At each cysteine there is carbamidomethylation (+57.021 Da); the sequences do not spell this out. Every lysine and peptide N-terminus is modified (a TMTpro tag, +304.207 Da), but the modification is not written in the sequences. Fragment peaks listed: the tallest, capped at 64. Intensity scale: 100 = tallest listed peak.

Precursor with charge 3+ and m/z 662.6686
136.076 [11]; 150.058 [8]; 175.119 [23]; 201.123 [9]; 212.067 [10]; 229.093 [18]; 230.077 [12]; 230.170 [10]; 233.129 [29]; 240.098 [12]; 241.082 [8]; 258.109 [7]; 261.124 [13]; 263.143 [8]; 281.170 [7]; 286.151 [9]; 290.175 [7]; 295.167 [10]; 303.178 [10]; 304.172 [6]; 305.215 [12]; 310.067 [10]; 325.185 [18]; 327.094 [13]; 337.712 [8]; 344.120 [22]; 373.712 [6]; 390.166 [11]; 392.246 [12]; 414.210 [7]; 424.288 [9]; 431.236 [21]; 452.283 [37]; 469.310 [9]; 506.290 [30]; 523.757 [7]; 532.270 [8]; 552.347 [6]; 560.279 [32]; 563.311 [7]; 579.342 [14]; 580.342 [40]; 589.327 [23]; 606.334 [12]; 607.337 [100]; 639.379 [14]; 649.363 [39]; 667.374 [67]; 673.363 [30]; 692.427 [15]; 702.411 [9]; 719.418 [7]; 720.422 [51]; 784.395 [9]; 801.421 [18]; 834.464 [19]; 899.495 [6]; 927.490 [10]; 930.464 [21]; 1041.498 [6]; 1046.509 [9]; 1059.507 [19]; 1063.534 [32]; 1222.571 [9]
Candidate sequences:
  FQSPYEEQLEQQR [confident]
Mods: only the fixed ones
Molecular formula: C81[13C]7H133N21[15N]2O29
Calculated mass: 1984.9815 Da
Share of listed intensity explained: 50%
Protein match: Golgi integral membrane protein 4 (GOLIM4, O00461)
Protein positions: 403-415
Neutral mass: 1984.984 Da
Order not fixed by the main ion series: none
Annotation:
* 175.12 = y1
* 303.18 = y2
* 431.24 = y3
* 560.28 = y4
* 673.36 = y5
* 801.42 = y6
* 930.46 = y7
* 1059.51 = y8
* 1222.57 = y9
* 452.28 = b1
* 580.34 = b2
* 667.37 = b3
* 927.49 = b5
* 286.15 = y2-NH3
* 414.21 = y3-NH3
* 784.40 = y6-NH3
* 1041.50 = y8-H2O
* 563.31 = b2-NH3
* 649.36 = b3-H2O
* 424.29 = a1
* 552.35 = a2
* 639.38 = a3
* 899.50 = a5
* 233.13 = int PY-CO
* 240.10 = int EQ-H2O
* 258.11 = int EQ
* 261.12 = int PY
* 390.17 = int PYE
* 136.08 = imm(Y)
* 305.22 = intact tag

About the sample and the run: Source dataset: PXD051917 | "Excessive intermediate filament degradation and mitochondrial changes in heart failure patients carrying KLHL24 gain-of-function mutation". Sample from Homo sapiens. Digestion: trypsin. Mass spectrometer Orbitrap Exploris 480, fragmentation HCD.